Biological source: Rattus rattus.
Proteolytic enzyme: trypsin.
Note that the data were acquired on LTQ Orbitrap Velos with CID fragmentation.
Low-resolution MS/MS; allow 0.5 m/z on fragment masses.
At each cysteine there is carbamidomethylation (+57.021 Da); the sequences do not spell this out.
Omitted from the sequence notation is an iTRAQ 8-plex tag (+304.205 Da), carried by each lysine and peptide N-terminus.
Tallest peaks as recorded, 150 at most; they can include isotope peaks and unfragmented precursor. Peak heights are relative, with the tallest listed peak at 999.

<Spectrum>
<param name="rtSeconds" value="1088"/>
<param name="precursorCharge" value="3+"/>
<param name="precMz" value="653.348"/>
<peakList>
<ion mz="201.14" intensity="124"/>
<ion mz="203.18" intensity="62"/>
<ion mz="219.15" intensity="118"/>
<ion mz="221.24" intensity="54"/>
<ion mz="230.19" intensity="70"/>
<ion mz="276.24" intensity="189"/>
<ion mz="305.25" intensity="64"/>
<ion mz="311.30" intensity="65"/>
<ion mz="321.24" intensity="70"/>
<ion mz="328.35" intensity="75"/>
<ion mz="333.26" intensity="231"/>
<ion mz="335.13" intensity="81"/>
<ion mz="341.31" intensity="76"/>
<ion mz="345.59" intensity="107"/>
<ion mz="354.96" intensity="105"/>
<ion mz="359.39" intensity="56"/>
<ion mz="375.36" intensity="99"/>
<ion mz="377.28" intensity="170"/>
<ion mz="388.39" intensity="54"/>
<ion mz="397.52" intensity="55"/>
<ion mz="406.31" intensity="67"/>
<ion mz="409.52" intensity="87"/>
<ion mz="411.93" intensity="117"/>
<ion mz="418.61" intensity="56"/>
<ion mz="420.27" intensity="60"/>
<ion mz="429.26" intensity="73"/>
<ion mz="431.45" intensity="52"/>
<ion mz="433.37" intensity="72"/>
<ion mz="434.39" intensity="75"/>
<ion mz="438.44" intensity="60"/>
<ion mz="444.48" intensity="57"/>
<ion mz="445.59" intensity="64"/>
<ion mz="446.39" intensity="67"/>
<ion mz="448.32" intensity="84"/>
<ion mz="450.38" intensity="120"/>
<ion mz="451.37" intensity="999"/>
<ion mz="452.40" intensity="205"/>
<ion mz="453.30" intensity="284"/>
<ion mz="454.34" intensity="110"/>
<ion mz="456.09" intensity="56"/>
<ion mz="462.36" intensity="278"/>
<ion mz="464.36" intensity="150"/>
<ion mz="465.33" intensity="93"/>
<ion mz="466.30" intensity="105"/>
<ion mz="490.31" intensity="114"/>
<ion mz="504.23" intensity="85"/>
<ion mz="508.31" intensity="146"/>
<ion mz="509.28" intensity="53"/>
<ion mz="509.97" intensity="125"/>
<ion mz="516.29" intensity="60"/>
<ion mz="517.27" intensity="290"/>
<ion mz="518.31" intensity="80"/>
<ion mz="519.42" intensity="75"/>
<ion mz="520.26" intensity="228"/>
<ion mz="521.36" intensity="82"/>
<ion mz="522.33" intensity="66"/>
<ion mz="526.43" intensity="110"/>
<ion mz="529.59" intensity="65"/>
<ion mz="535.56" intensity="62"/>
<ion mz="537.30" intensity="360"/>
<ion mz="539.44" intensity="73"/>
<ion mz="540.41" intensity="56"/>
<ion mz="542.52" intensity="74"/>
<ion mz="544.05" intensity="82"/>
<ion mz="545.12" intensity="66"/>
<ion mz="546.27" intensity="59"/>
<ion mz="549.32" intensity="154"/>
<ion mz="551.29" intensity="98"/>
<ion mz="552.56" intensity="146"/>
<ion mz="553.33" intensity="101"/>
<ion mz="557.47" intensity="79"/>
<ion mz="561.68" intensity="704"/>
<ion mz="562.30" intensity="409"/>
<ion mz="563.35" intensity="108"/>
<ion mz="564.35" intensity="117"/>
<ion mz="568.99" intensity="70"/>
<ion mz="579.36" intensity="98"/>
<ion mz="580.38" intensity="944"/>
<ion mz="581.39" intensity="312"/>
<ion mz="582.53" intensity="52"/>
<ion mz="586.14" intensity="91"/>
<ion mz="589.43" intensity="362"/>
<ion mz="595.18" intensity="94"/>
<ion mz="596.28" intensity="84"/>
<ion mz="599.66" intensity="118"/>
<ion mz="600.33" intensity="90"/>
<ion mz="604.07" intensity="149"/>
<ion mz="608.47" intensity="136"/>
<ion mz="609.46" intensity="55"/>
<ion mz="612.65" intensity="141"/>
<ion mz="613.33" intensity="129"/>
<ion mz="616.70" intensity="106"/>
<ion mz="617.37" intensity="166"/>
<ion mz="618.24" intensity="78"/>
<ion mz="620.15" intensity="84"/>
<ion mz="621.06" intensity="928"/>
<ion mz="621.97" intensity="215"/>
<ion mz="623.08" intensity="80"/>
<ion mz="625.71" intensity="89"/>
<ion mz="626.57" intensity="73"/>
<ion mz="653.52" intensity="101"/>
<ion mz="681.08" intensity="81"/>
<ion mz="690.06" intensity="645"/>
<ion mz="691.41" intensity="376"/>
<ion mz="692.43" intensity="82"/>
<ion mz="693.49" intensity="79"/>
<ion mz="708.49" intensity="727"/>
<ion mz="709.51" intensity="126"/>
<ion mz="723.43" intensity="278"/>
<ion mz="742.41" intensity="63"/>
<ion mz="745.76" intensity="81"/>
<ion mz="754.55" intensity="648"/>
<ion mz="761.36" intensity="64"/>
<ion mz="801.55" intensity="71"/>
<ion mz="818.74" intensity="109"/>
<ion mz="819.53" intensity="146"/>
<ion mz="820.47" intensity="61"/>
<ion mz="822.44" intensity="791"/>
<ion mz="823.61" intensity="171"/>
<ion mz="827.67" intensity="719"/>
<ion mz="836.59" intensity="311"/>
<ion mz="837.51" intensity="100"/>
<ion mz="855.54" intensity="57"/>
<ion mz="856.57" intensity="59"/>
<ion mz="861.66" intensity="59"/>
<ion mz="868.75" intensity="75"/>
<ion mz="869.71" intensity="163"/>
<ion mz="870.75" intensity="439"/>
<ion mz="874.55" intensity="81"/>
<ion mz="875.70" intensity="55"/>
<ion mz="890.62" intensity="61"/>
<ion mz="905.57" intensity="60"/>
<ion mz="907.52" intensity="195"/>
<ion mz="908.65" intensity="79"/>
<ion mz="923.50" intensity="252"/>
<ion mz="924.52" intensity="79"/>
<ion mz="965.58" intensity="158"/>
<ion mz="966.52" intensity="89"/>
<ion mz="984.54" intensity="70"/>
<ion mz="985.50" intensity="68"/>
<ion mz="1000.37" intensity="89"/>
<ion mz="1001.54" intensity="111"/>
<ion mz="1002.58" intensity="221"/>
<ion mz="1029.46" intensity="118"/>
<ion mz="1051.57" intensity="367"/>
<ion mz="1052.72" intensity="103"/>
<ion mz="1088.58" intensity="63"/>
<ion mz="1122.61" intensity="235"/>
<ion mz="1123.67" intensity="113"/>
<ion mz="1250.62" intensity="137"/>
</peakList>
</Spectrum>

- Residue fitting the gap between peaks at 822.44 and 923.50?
  The match is threonine (T): gap 101.06, residue mass 101.05.

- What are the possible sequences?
  1. TDSDVTQAQQEK (very high)

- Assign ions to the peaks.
  406.31 is b1; 433.37 is y1-H2O; 451.37 is y1; 452.40 is y1 isotope; 462.36 is b6 2+; 526.43 is b7 2+; 561.68 is b8 2+; 568.99 is y7 2+; 580.38 is y2; 581.39 is y2 isotope; 690.06 is b10 2+; 691.41 is y3-NH3; 692.43 is y3-NH3 isotope; 708.49 is y3; 709.51 is y3 isotope; 723.43 is b4; 754.55 is b11 2+; 819.53 is y4-NH3; 820.47 is y4-NH3 isotope; 822.44 is b5; 823.61 is b5 isotope; 836.59 is y4; 837.51 is y4 isotope; 907.52 is y5; 908.65 is y5 isotope; 923.50 is b6; 924.52 is b6 isotope; 1051.57 is b7; 1052.72 is b7 isotope; 1122.61 is b8; 1123.67 is b8 isotope; 1250.62 is b9

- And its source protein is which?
  Angel homolog 2 (Angel2, F1LT13, Rattus norvegicus), residues 420 to 431.

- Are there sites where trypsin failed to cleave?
  No site was missed.

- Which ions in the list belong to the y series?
  y1, y2, y3, y4, y5 and y7.

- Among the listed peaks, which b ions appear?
  b1, b4, b5, b6, b7, b8, b9, b10 and b11.